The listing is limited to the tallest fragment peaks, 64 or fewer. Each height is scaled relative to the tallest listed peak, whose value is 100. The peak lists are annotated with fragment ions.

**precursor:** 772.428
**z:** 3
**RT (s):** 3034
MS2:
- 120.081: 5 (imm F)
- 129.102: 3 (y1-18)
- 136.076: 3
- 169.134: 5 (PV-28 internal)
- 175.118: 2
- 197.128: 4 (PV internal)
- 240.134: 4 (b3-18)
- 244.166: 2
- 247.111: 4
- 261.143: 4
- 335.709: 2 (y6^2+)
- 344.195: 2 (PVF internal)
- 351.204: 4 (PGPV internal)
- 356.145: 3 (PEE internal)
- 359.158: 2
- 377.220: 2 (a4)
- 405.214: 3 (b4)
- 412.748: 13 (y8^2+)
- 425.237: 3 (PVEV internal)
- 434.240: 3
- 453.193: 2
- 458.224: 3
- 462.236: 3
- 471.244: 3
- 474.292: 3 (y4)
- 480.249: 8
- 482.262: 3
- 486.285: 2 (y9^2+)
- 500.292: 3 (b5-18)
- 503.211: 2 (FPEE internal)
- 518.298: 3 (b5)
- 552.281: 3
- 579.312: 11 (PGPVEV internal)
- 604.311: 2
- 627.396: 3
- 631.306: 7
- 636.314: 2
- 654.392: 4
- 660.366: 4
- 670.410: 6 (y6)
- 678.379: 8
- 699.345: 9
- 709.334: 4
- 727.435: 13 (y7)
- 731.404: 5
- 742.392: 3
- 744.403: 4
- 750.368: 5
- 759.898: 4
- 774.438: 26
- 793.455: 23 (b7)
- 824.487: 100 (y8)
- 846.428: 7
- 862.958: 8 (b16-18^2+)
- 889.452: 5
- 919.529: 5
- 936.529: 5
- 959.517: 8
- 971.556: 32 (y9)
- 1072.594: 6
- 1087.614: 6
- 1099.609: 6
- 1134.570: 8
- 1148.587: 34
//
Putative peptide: GTVFIKFPEEPVFPGPVEVVK
P(correct): 90%
Mods: none
Formula: C113H171N23O29
Calculated monoisotopic mass: 2314.2613 Da
Bonds covered: 8 of 20
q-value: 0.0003
Protein match: THUMP domain-containing protein (PPAR00522_LOCUS15316, A0A7S0YPJ8)
Precursor neutral mass: 2314.262 Da
Stretches of unproven order: G1-F4, K6-F7, P8-V12, P16-V17, E18-K21

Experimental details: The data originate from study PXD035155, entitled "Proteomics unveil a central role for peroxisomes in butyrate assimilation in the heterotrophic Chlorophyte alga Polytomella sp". Taxonomy: Polytomella sp. SAG 198.80. The sample: strain: SAG 198.80; material: cells; medium: HBP medium with butyrate (1 gC/L); time: exponential growth phase. Proteolysis was carried out with trypsin. The instrument was Q Exactive HF.